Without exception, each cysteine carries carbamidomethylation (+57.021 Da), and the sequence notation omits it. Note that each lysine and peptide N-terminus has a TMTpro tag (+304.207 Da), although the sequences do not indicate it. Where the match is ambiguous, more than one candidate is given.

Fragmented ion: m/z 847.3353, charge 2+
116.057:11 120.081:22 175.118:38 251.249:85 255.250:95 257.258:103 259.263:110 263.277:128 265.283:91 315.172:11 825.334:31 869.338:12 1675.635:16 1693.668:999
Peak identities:
m/z 175.118: y1
m/z 825.334: y6
m/z 869.338: b4
m/z 1693.668: parent
m/z 120.081: F immonium
Possible peptides:
  CECDNFNCDR, 60%
Measured neutral mass: 1692.656 Da

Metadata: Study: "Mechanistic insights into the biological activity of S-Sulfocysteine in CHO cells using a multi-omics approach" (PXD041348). Taxon: Cricetulus griseus. Conditions of this sample: run type: fraction series; strain: CHO-K1 GS; material: cells; extract: tryptic peptides, high pH reversed-phase fraction; fraction: fraction 1. enzyme=trypsin. Instrument of acquisition: timsTOF Pro.